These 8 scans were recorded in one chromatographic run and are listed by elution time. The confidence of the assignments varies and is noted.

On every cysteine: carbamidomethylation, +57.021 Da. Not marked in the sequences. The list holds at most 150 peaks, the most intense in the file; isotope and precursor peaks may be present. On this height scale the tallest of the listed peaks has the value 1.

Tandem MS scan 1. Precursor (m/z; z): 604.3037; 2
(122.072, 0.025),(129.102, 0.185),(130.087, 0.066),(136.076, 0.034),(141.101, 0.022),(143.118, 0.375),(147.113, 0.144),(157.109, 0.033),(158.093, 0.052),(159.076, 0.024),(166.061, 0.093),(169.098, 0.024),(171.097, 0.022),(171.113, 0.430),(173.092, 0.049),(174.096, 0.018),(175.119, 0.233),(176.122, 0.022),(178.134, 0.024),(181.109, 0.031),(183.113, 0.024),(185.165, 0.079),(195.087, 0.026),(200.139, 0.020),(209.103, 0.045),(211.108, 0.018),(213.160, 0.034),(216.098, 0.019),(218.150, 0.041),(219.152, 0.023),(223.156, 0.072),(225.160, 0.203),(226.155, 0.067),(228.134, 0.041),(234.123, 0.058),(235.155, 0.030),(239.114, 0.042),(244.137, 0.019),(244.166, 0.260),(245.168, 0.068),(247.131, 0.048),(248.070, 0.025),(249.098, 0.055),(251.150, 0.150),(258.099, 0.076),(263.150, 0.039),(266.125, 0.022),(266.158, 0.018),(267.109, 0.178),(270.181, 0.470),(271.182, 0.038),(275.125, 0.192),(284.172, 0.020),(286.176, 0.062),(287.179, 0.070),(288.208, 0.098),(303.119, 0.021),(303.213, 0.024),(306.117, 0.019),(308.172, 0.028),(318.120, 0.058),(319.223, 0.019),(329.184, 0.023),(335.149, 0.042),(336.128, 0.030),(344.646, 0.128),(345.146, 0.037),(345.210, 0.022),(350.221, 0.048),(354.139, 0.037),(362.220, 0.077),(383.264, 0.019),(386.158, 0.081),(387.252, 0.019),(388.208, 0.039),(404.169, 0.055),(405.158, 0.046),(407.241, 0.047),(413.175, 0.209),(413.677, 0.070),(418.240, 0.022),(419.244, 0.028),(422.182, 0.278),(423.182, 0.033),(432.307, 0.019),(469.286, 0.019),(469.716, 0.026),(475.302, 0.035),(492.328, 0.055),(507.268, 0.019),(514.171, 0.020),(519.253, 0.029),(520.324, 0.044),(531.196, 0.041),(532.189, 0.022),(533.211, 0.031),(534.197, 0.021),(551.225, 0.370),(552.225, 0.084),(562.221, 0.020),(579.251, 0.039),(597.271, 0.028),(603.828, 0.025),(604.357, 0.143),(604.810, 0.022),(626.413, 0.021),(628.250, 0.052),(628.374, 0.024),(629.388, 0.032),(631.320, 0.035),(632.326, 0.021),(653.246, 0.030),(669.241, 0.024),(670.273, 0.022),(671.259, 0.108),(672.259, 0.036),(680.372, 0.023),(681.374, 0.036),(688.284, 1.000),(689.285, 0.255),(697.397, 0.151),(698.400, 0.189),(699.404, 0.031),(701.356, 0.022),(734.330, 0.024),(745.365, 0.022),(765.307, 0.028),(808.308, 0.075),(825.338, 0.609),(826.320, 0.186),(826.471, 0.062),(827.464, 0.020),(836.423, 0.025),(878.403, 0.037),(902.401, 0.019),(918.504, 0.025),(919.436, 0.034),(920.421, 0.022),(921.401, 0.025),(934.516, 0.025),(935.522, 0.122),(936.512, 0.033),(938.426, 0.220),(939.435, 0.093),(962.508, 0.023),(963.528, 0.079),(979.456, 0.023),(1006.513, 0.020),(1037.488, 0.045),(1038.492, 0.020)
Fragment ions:
175.119	y1
335.149	y2
422.182	y3
551.225	y4
688.284	y5
344.646	y5^2
825.338	y6
413.175	y6^2
938.426	y7
469.716	y7^2
1037.488	y8
519.253	y8^2
171.113	b2
270.181	b3
383.264	b4
520.324	b5
157.109	y1-H2O
158.093	y1-NH3
318.120	y2-NH3
404.169	y3-H2O
405.158	y3-NH3
533.211	y4-H2O
534.197	y4-NH3
670.273	y5-H2O
671.259	y5-NH3
336.128	y5-NH3^2
808.308	y6-NH3
920.421	y7-H2O
921.401	y7-NH3
143.118	a2
492.328	a5
185.165	int(LV-CO)
213.160	int(LV)
223.156	int(IH-CO)
239.114	int(HE-CO)
247.131	int(HH-CO)
248.070	int(SC)
249.098	int(HE-H2O)
251.150	int(IH)
267.109	int(HE)
275.125	int(HH)
350.221	int(VIH)
354.139	int(HES)
388.208	int(IHH)
514.171	int(HESC)
176.122	y1 M+1
271.182	b3 M+1
345.146	y5^2 M+1
413.677	y6^2 M+1
423.182	y3 M+1
552.225	y4 M+1
672.259	y5-NH3 M+1
689.285	y5 M+1
939.435	y7 M+1
1038.492	y8 M+1
Best hit: GLVIHHESCR
P(correct): 99%
Bonds covered: 8 of 9 | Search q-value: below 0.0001 | Source protein: guanosine-3',5'-bis(diphosphate) 3'-diphosphatase (spoT, B4EZA4) | Residues: 597-606

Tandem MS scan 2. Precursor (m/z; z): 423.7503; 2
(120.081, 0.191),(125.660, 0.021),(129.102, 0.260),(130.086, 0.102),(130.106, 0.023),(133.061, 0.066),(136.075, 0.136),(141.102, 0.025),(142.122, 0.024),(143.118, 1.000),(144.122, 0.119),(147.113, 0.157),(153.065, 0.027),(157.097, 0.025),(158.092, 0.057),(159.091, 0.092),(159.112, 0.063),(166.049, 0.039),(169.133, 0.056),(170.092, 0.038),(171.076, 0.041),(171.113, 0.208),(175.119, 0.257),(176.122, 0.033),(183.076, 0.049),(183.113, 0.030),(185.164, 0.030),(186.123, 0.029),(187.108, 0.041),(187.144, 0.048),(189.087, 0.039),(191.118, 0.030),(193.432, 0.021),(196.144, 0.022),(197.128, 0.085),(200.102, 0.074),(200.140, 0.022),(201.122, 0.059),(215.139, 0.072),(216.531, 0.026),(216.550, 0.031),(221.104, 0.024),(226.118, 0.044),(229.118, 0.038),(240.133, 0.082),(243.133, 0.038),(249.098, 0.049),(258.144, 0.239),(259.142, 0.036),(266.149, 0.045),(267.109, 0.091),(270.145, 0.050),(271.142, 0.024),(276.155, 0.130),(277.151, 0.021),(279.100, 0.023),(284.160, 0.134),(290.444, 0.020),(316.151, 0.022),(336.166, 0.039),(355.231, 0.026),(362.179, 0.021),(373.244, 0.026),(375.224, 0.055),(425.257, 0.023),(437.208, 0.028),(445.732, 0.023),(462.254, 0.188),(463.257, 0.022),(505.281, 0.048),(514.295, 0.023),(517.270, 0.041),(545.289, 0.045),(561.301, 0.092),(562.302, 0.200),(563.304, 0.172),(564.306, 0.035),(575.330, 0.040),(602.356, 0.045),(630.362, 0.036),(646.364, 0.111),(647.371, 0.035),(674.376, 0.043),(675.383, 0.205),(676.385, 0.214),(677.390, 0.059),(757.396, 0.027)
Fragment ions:
147.113	y1
276.155	y2
375.224	y3
462.254	y4
676.385	y6
171.113	b2
129.102	y1-H2O
130.086	y1-NH3
258.144	y2-H2O
545.289	y5-H2O
143.118	a2
316.151	int(SVE)
130.106	y1-H2O M+1
144.122	a2 M+1
463.257	y4 M+1
677.390	y6 M+1
Best hit: GILTSVEK
P(correct): 95%
Bonds covered: 5 of 7 | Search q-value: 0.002 | Source protein: tRNA (cytidine/uridine-2'-O-)-methyltransferase TrmJ (trmJ, B4EZV0) | Residues: 231-238

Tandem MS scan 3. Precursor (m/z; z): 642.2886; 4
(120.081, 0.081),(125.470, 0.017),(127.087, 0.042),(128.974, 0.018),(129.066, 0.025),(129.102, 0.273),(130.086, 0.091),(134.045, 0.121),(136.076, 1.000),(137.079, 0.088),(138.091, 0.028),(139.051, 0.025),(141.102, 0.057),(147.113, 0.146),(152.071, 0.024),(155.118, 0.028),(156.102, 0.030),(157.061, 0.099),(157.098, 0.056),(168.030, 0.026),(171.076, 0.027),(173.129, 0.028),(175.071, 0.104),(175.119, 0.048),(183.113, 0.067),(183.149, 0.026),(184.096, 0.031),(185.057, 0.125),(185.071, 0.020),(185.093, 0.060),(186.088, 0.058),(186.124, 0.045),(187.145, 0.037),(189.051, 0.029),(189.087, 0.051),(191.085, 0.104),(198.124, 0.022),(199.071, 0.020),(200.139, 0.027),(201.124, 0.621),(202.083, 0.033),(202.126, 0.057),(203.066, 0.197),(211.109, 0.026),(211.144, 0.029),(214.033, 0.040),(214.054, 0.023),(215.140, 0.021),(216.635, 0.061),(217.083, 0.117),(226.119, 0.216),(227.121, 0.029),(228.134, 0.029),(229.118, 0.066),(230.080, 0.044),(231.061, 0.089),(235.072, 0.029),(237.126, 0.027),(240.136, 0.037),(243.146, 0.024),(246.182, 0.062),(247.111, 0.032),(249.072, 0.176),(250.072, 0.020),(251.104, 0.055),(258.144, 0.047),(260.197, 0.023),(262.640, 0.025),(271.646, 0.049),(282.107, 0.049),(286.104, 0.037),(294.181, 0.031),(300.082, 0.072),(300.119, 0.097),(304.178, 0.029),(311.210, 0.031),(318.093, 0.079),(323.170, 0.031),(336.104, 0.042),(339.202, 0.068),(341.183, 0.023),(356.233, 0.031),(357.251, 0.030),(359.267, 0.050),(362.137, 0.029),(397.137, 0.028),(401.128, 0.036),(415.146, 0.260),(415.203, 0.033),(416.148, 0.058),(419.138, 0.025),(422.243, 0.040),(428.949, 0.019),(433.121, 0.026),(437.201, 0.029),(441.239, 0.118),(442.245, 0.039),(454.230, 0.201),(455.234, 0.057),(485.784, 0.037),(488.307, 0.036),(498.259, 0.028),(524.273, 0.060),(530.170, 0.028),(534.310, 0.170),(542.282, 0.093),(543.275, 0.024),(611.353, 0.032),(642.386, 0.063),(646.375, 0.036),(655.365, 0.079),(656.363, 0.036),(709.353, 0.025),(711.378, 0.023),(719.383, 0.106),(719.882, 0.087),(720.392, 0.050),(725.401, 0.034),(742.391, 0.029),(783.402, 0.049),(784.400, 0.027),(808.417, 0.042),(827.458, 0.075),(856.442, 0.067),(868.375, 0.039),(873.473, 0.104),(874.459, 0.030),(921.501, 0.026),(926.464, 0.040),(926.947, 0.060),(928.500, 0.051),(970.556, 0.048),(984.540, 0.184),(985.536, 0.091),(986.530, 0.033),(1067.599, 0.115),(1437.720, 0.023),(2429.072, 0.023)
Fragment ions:
134.045	y1
249.072	y2
336.104	y3
304.178	b2
441.239	b3
542.282	b4
271.646	b4^2
655.365	b5
742.391	b6
856.442	b8
984.540	b9
719.383	b13^2
926.464	b17^2
231.061	y2-H2O
318.093	y3-H2O
433.121	y4-H2O
524.273	b4-H2O
262.640	b4-H2O^2
202.083	int(SGG)
240.136	int(LSG-H2O)
243.146	int(GGK)
258.144	int(LSG)
282.107	int(DPS-H2O)
300.119	int(DPS)
339.202	int(PQL)
415.146	int(DPSD)
419.138	int(TDSD)
454.230	int(PQLD)
120.081	Imm-F
136.076	Imm-Y
137.079	Imm-Y M+1
416.148	int(DPSD) M+1
442.245	b3 M+1
455.234	int(PQLD) M+1
656.363	b5 M+1
719.882	b13^2 M+1
985.536	b9 M+1
Best hit: RFHTLSGGKPQLDPSDDYTDSDD
P(correct): 99%
Bonds covered: 12 of 22 | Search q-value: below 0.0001 | Source protein: Macrodomain Ori protein (PMI3296, B4F1T7) | Residues: 90-112

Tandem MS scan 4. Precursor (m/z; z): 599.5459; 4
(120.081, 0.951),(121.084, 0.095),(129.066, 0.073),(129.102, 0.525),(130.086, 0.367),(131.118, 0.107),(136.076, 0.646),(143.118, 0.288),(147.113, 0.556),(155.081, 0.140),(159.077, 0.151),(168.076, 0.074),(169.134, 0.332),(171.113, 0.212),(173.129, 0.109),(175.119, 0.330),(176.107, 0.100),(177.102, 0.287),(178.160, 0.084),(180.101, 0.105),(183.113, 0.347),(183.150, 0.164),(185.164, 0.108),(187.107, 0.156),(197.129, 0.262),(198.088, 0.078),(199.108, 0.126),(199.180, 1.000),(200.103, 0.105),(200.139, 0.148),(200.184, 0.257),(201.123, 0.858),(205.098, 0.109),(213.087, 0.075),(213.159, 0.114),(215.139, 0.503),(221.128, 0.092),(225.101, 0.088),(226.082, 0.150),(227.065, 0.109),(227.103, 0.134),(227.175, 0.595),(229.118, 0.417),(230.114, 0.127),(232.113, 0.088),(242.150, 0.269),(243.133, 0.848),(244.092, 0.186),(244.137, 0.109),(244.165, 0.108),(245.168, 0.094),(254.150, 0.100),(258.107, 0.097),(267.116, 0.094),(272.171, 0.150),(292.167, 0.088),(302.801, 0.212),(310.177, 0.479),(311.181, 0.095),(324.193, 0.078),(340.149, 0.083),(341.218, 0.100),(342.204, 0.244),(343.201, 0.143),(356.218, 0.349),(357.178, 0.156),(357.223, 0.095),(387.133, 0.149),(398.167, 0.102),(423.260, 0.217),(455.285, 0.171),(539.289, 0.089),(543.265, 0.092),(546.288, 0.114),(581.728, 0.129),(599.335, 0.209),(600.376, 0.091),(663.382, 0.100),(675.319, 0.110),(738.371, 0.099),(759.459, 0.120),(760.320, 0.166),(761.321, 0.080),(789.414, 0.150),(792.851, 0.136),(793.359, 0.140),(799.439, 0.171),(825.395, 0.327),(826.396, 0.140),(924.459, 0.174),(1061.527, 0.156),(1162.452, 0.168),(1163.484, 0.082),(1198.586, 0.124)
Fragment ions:
147.113	y1
310.177	y2
423.260	y3
738.371	y6
825.395	y7
924.459	y8
1061.527	y9
1198.586	y10
792.851	y13^2
227.175	b2
356.218	b3
455.285	b4
129.102	y1-H2O
130.086	y1-NH3
292.167	y2-H2O
199.180	a2
324.193	int(LEV-H2O)
341.218	int(VLQ)
342.204	int(LEV)
357.178	int(LQD)
387.133	int(PEC)
760.320	int(PECHHV)
136.076	Imm-Y
200.184	a2 M+1
311.181	y2 M+1
357.223	b3 M+1
761.321	int(PECHHV) M+1
793.359	y13^2 M+1
826.396	y7 M+1
Best hit: ILEVLQDPECHHVSAEDLYK
P(correct): 99%
Bonds covered: 12 of 19 | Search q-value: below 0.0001 | Source protein: Ferric uptake regulation protein (fur, B4EV74) | Residues: 22-41

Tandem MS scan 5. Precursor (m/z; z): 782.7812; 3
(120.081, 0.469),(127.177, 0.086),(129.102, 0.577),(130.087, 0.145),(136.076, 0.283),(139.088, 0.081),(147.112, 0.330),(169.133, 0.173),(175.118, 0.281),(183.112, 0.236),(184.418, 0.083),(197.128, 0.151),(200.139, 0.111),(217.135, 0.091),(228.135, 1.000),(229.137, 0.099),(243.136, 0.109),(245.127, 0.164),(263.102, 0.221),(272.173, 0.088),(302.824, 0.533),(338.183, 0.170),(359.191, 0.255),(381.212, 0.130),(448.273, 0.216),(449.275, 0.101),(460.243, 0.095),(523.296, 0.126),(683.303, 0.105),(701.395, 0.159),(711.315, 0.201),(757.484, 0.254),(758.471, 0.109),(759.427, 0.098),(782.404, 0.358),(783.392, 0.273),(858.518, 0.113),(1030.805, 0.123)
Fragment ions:
147.112	y1
448.273	y4
757.484	y7
858.518	y8
228.135	b2
129.102	y1-H2O
130.087	y1-NH3
272.173	y5-H2O^2
381.212	b4-NH3
200.139	a2
136.076	Imm-Y
229.137	b2 M+1
449.275	y4 M+1
Best hit: INLGIGVYKDETGKTPVLTTVK
P(correct): 60%

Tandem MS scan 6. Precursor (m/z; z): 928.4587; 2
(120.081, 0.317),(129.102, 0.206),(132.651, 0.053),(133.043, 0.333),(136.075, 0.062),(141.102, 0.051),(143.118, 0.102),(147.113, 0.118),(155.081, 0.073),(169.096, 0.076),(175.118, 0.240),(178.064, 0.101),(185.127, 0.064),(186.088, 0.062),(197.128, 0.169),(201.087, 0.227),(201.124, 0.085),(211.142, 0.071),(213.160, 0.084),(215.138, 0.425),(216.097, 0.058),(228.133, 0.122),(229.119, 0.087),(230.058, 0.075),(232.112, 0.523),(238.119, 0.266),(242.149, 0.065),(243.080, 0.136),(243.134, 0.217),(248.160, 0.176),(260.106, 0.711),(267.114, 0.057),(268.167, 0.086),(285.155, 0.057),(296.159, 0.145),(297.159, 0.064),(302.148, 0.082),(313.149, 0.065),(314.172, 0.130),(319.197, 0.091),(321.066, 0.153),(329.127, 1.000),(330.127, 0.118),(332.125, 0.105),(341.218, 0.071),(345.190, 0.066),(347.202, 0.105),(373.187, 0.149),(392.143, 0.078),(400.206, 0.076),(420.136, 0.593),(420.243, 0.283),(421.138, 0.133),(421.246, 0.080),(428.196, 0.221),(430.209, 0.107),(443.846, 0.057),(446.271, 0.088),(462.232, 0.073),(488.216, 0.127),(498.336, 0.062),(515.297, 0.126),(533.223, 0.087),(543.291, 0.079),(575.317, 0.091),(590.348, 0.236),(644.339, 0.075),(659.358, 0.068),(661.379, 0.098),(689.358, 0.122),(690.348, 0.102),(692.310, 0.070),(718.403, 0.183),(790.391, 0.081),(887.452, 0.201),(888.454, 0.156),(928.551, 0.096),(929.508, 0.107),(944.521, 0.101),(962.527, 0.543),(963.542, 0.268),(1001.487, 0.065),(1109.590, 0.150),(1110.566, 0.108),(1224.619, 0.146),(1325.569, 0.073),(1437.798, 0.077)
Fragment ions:
147.113	y1
248.160	y2
319.197	y3
420.243	y4
590.348	y6
661.379	y7
718.403	y8
962.527	y10
1109.590	y11
1224.619	y12
260.106	b2
420.136	b3
129.102	y1-H2O
944.521	y10-H2O
790.391	y15-NH3^2
232.112	a2
392.143	a3
186.088	int(GAG)
242.149	int(AGL)
302.148	int(PFG)
373.187	int(CVI)
430.209	int(PFGAG)
488.216	int(CVID)
533.223	int(CCVI)
543.291	int(PFGAGL)
120.081	Imm-F
133.043	Imm-C(cam)
421.138	b3 M+1
421.246	y4 M+1
Best hit: VCCVIDFPFGAGLTATK
P(correct): 99%
Bonds covered: 12 of 16 | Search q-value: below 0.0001 | Source protein: Deoxyribose-phosphate aldolase (deoC_1, A0A1Z1T081) | Residues: 58-74

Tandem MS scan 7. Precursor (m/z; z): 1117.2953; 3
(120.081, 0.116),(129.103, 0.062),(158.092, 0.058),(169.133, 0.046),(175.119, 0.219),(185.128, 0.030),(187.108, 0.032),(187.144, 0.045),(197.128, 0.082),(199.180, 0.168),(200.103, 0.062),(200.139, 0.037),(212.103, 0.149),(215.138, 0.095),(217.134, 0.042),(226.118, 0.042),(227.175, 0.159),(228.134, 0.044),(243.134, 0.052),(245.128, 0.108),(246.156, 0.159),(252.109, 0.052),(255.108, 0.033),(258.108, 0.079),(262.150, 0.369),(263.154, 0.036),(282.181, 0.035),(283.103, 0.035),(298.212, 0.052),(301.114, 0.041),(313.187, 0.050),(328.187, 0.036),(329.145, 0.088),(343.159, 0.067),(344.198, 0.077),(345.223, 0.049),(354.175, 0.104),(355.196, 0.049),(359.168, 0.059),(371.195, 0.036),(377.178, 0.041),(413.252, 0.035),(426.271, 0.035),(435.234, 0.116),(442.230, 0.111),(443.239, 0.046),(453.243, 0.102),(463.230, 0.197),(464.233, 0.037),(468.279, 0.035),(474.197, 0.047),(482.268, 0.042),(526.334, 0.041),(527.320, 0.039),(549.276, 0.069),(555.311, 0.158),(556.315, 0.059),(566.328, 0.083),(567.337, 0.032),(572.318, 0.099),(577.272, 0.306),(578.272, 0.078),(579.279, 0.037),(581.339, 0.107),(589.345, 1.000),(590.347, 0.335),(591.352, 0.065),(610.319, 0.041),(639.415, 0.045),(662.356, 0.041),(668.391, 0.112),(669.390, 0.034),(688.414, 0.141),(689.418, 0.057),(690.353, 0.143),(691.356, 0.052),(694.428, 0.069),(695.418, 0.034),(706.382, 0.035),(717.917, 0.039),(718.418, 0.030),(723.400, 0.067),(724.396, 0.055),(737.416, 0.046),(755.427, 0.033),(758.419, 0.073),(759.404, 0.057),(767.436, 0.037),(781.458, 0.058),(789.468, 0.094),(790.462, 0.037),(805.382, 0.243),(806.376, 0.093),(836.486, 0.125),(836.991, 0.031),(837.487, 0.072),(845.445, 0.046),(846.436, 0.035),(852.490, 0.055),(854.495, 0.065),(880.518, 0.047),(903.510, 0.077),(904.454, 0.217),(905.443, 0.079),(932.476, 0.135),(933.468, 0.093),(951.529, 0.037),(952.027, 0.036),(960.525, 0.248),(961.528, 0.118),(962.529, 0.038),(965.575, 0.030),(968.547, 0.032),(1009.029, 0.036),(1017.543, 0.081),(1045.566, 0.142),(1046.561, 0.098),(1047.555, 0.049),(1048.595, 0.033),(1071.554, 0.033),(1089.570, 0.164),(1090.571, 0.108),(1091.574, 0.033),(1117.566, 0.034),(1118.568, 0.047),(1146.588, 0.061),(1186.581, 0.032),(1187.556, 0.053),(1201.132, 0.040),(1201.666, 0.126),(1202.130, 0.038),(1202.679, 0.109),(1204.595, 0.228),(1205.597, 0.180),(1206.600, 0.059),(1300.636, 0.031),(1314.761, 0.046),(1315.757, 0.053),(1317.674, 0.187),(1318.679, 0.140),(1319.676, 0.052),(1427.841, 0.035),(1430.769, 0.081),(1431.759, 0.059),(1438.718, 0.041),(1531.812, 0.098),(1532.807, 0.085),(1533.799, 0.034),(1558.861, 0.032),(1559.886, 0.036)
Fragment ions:
175.119	y1
246.156	y2
345.223	y3
589.345	y5
688.414	y6
789.468	y7
903.510	y8
960.525	y9
1089.570	y10
1204.595	y11
1317.674	y12
1430.769	y13
1531.812	y14
227.175	b2
298.212	b3
426.271	b4
555.311	b5
668.391	b6
755.427	b7
854.495	b8
717.917	b13^2
158.092	y1-NH3
572.318	y5-NH3
1071.554	y10-H2O
1186.581	y11-H2O
1187.556	y11-NH3
737.416	b7-H2O
836.486	b8-H2O
965.575	b9-NH3
199.180	a2
527.320	a5
169.133	int(VP-CO)
185.128	int(IA)
187.108	int(SV)
187.144	int(IT-CO)
197.128	int(VP)
200.103	int(AQ)
200.139	int(QV-CO)
215.138	int(IT)
217.134	int(PF-CO)
226.118	int(PQ)
228.134	int(QV)
243.134	int(EL)
245.128	int(PF)
258.108	int(QE)
283.103	int(EGN-H2O)
301.114	int(EGN)
313.187	int(IAQ)
329.145	int(AQE)
344.198	int(VPF)
354.175	int(PQQ)
442.230	int(IAQE)
453.243	int(PQQV)
482.268	int(KPQQ)
566.328	int(PQQVL)
120.081	Imm-F
556.315	b5 M+1
590.347	y5 M+1
591.352	y5 M+2
669.390	b6 M+1
689.418	y6 M+1
718.418	b13^2 M+1
837.487	b8-H2O M+1
961.528	y9 M+1
962.529	y9 M+2
1090.571	y10 M+1
1091.574	y10 M+2
1205.597	y11 M+1
1206.600	y11 M+2
1318.679	y12 M+1
1319.676	y12 M+2
1532.807	y14 M+1
1533.799	y14 M+2
Best hit: IIAQELSVKPQQVLSAITLLDEGNTVPFVAR
P(correct): 99%
Bonds covered: 21 of 30 | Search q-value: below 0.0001 | Source protein: Transcription accessory protein (tex, B4EZJ1) | Residues: 8-38

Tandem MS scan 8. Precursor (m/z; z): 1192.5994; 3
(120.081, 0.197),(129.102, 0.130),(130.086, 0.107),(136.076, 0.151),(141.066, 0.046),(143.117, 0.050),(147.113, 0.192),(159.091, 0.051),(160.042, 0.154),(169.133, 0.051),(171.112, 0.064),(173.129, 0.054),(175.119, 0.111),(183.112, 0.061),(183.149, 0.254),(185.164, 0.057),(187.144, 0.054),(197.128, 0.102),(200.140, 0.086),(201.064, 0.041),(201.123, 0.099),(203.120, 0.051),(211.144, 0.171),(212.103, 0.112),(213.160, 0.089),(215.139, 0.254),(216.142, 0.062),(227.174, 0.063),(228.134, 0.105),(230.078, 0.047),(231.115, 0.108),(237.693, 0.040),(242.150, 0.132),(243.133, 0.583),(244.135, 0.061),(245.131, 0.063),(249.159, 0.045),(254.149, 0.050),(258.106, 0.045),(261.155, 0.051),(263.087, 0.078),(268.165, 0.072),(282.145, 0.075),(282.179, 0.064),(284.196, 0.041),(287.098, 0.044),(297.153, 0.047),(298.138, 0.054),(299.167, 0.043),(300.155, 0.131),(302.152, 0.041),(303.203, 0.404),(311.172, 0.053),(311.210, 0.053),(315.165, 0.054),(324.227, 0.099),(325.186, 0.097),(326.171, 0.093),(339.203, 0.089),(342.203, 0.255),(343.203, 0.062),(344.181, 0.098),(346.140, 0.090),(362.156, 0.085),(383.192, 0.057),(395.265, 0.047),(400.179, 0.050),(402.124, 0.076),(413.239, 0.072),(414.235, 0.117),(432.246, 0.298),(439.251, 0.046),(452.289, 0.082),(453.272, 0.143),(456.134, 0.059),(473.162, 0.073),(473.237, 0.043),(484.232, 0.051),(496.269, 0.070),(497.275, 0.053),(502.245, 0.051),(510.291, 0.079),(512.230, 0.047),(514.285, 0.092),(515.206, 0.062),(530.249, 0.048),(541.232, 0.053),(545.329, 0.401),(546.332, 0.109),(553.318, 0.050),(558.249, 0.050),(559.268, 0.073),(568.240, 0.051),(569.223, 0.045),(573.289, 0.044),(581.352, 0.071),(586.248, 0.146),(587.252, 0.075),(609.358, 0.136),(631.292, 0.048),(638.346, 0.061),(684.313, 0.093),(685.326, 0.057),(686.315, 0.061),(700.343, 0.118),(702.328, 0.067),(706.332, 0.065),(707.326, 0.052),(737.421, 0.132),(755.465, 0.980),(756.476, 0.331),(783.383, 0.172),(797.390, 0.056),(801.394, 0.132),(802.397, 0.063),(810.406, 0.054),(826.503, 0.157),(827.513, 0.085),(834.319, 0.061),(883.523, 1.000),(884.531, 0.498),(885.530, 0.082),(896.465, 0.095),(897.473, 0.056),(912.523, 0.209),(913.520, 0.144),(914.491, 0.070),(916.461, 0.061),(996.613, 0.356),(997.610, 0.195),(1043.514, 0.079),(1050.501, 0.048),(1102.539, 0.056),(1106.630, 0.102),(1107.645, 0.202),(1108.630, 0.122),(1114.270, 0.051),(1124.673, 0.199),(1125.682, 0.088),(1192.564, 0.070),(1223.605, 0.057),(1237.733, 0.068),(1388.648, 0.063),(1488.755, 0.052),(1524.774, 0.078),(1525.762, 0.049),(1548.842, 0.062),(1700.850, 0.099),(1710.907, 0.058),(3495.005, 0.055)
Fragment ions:
147.113	y1
303.203	y3
432.246	y4
545.329	y5
755.465	y7
826.503	y8
883.523	y9
996.613	y10
1124.673	y11
243.133	b2
342.203	b3
413.239	b4
514.285	b5
700.343	b7
801.394	b8
914.491	b9
1043.514	b10
129.102	y1-H2O
130.086	y1-NH3
414.235	y4-H2O
1107.645	y11-NH3
496.269	b5-H2O
783.383	b8-H2O
896.465	b9-H2O
1388.648	b13-H2O
215.139	a2
143.117	int(VA-CO)
171.112	int(VA)
173.129	int(TV-CO)
183.112	int(TV-H2O)
183.149	int(PI-CO)
200.140	int(NI-CO)
201.123	int(TV)
203.120	int(VM-CO)
211.144	int(PI)
227.174	int(IL)
228.134	int(NI)
230.078	int(DN)
231.115	int(VM)
242.150	int(IQ)
263.087	int(MM)
282.145	int(EVA-H2O)
282.179	int(API)
287.098	int(GDN)
300.155	int(EVA)
302.152	int(MVA)
324.227	int(PIL)
326.171	int(ETI-H2O)
339.203	int(IGAP)
344.181	int(ETI)
362.156	int(VMM)
395.265	int(APIL)
400.179	int(GDNI)
402.124	int(DGDN)
453.272	int(PILE)
510.291	int(PILEG)
609.358	int(PILEGV)
120.081	Imm-F
216.142	a2 M+1
244.135	b2 M+1
343.203	b3 M+1
546.332	y5 M+1
802.397	b8 M+1
827.513	y8 M+1
884.531	y9 M+1
885.530	y9 M+2
897.473	b9-H2O M+1
997.610	y10 M+1
1125.682	y11 M+1
Best hit: LEVATGETIEFDTVMMVADGDNIQIGAPILEGVK
P(correct): 99%
Bonds covered: 17 of 33 | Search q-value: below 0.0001 | Source protein: Large ribosomal subunit protein bL21 (rplU, B4F2A6) | Residues: 25-58

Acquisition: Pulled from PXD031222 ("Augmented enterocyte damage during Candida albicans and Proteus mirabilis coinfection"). The study's record names Candida albicans and Proteus mirabilis HI4320. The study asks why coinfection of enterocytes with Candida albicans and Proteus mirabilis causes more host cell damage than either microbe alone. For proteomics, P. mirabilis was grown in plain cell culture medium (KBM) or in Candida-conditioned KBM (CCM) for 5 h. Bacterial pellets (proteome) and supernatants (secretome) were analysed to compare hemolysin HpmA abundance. Conditions of this sample: strain: HI4320; medium: KBM cell culture medium; treatment: none (unconditioned medium); time: 5 h. For digestion, trypsin was used. Mass spectrometer used: Q Exactive HF.